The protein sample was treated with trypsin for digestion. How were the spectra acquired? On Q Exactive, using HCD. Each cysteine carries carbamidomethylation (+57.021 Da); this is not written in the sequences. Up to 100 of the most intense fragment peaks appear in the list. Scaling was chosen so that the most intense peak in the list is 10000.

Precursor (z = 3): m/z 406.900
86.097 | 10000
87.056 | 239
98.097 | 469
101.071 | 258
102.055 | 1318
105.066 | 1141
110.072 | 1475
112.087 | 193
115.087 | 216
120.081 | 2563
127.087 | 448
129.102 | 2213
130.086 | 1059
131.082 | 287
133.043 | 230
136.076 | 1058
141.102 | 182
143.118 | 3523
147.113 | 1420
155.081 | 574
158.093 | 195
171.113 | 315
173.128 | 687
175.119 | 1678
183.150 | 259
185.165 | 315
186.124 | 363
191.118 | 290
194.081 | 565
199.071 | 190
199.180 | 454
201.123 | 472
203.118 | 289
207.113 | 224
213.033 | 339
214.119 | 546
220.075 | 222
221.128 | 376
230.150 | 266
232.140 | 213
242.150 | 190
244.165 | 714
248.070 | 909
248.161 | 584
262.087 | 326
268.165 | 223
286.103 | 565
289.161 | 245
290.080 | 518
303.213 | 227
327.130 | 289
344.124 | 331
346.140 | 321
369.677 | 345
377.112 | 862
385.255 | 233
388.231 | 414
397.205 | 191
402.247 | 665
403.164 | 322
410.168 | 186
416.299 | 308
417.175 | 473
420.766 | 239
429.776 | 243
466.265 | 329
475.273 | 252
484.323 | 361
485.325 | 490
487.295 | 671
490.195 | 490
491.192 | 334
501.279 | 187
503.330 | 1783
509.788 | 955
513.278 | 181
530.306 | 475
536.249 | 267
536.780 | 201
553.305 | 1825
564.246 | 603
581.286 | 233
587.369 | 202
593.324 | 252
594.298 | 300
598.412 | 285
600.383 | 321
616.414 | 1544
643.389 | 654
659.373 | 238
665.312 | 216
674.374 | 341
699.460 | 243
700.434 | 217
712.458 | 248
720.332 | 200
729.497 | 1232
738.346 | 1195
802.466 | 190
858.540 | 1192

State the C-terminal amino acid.
R = arginine.

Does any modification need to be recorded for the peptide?
Negative.

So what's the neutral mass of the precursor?
That works out to 1217.678 Da: (m/z − 1.00728) × 3.

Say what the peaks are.
imm. L/I 86.10; imm. E 102.06; imm. R-NH3 112.09; imm. C(cam) 133.04; y1-NH3 158.09; a2 173.13; y1 175.12; b2 201.12; y2 303.21; internal-SCE 377.11; internal-CEL 403.16; y3 416.30; y7-H2O++ 420.77; y7++ 429.78; b4 490.20; y8-NH3++ 501.28; y4 503.33; y8++ 509.79; y9++ 553.31; y5 616.41; y6 729.50; y7 858.54

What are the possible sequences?
1) ISCELLSLKR [99%]

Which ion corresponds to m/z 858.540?
m/z 858.540: y7, the last 7 residues (ELLSLKR), charge 1+.